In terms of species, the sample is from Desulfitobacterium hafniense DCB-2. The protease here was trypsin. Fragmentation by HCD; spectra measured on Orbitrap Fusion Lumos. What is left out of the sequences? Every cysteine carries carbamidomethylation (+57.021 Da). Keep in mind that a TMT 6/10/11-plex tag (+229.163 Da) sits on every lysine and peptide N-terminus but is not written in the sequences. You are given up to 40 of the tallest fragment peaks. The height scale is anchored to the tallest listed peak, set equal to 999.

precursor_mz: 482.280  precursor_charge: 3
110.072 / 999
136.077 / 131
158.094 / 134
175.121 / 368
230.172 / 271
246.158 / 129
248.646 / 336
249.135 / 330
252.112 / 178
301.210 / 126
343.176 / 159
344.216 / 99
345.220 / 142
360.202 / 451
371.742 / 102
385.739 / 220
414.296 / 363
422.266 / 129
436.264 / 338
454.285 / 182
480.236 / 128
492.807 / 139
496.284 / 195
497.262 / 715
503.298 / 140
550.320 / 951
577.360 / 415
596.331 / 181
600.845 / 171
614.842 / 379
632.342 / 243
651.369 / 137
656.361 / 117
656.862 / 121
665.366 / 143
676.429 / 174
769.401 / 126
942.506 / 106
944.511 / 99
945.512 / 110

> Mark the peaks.
175.121 (y1) | 503.298 (y4) | 632.342 (y5) | 769.401 (y6) | 301.210 (b1) | 414.296 (b2) | 577.360 (b3) | 676.429 (b4) | 158.094 (y1-17) | 110.072 (imm H) | 136.077 (imm Y) | 230.172 (cleaved tag)

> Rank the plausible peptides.
ALYVHENTLR, near certain, 99%